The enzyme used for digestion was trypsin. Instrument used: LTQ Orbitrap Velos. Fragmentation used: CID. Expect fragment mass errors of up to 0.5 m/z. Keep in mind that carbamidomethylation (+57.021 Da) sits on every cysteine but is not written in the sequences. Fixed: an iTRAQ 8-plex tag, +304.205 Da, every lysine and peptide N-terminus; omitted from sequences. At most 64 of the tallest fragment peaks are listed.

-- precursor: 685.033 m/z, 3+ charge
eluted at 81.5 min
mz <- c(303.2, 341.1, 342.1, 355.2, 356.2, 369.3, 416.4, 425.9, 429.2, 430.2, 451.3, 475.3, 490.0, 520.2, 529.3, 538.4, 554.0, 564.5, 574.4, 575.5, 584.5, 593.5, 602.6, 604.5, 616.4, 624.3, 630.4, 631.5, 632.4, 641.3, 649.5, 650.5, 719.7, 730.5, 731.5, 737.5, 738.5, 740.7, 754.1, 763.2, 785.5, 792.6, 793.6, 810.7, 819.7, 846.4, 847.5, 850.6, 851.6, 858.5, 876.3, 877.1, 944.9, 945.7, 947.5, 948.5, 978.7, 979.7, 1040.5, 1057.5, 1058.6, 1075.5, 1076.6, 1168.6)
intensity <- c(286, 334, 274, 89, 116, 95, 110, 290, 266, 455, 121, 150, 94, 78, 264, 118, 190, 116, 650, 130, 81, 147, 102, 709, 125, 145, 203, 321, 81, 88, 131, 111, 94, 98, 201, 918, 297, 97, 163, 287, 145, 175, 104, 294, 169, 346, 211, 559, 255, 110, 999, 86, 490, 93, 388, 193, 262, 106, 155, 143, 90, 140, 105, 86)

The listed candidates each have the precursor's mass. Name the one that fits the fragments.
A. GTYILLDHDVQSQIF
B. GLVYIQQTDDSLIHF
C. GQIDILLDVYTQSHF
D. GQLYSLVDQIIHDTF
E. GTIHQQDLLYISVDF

B, namely GLVYIQQTDDSLIHF.

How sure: secure
Peak annotations: y2 = 303.2, y3 = 416.4, b2 = 475.3, y4 = 529.3, y9^2+ = 538.4, b7^2+ = 554.0, b3 = 574.4, b3 13C = 575.5, y10^2+ = 602.6, b8^2+ = 604.5, y5 = 616.4, b10^2+ = 719.7, y6 = 731.5, b4 = 737.5, b4 13C = 738.5, y12^2+ = 740.7, b11-H2O^2+ = 754.1, b11^2+ = 763.2, b12^2+ = 819.7, y7 = 846.4, y7 13C = 847.5, b5 = 850.6, b5 13C = 851.6, b13^2+ = 876.3, b14^2+ = 944.9, y8 = 947.5, y8 13C = 948.5, b6 = 978.7, b6 13C = 979.7, y9 = 1075.5, y9 13C = 1076.6